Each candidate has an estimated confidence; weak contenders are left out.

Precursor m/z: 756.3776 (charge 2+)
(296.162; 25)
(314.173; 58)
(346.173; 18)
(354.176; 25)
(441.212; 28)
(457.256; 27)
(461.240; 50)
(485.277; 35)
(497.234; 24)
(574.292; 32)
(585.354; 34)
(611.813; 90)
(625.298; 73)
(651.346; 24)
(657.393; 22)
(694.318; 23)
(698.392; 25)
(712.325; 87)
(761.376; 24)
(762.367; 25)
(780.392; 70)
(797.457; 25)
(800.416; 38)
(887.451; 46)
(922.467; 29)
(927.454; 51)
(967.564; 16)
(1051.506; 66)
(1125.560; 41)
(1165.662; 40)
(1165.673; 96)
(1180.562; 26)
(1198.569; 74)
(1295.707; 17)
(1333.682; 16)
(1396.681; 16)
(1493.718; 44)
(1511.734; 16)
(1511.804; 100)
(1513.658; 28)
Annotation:
m/z 314.173: y3
m/z 461.240: y4
m/z 800.416: y7
m/z 887.451: y8
m/z 497.234: b5
m/z 625.298: b6
m/z 712.325: b7
m/z 922.467: b9
m/z 1051.506: b10
m/z 1198.569: b11
m/z 1396.681: b13
m/z 296.162: y3-H2O
m/z 1125.560: y10-H2O
m/z 694.318: b7-H2O
m/z 1180.562: b11-H2O
m/z 1511.734: prec
m/z 354.176: PQQ internal
m/z 441.212: PQQS internal
m/z 651.346: PQQSPI internal
Top candidate: AAEPQQSPIEFPTP
Probability: 99%
Modified residues: none
Calculated mass: 1510.7304 Da
Precursor mass error: +6.8 ppm
Bond coverage: 7 of 13
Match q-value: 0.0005
Precursor neutral mass: 1510.741 Da
Order not fixed by the main ion series: A1-Q5, P8-I9, P12-T13

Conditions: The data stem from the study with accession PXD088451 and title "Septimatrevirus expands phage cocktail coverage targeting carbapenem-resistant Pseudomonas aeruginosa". Enzyme: trypsin. Note that the instrument was timsTOF HT.